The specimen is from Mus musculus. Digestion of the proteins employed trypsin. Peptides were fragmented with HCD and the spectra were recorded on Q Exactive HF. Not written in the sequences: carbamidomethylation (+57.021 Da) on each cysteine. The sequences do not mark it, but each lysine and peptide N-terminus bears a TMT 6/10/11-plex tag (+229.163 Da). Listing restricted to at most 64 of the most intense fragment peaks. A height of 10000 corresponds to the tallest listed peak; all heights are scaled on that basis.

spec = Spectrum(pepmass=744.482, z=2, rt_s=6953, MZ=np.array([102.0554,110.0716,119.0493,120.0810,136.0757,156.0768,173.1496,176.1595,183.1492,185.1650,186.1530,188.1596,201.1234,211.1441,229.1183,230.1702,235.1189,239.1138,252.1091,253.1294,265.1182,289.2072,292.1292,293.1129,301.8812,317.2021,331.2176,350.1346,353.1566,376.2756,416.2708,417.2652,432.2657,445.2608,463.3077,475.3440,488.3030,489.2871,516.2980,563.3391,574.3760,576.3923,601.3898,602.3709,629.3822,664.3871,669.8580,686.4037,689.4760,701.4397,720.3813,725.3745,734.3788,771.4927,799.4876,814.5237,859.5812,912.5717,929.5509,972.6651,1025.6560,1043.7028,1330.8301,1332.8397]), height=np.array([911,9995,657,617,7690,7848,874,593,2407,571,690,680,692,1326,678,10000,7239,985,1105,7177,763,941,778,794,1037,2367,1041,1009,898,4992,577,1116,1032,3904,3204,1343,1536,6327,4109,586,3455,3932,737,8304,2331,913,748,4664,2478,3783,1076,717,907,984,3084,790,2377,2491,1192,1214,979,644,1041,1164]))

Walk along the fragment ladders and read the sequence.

The precursor is at m/z 744.482, its charge is 2+, and its neutral mass is 1486.949 Da.

The y series is read from the C-terminus and starts from water plus a proton (19.018):
y1 376.2756: +357.2578 = K(+229.16)
y2 463.3077: +87.0321 = S
y3 576.3923: +113.0846 = L/I
y4 689.4760: +113.0837 = L/I
y6 859.5812: +170.1052 = a gap, perhaps A + V, or G + L/I
y7 972.6651: +113.0839 = L/I
y8 1043.7028: +71.0377 = A
Step from the last y ion to MH+: 444.25 = a gap, perhaps N + T, or Q + S, after taking off the terminal +229.16

b-ion ladder, read starting at the N-terminus, from a single proton (1.007):
b1 317.2021: +316.1948 = S with the terminal +229.16
b2 445.2608: +128.0587 = Q
b3 516.2980: +71.0372 = A
b4 629.3822: +113.0842 = L/I
b5 686.4037: +57.0215 = G
b6 799.4876: +113.0839 = L/I
b7 912.5717: +113.0841 = L/I
b8 1025.6560: +113.0843 = L/I
Delta (MH+ - H2O - last b): 444.29 = a gap, perhaps K(+229.16) + S

It matches SQALGILLSK, which is 1486.949 Da by calculation. Note that the steps do not separate L from I.

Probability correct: 99%
Fragment ions: {"230.1702": "whole tag", "376.2756": "y1", "686.4037": "b5", "516.2980": "b3", "576.3923": "y3", "445.2608": "b2", "463.3077": "y2", "799.4876": "b6", "912.5717": "b7", "689.4760": "y4", "859.5812": "y6", "317.2021": "b1", "629.3822": "b4", "488.3030": "a3", "972.6651": "y7", "417.2652": "a2", "771.4927": "a6", "1025.6560": "b8", "289.2072": "a1", "601.3898": "a4", "1043.7028": "y8"}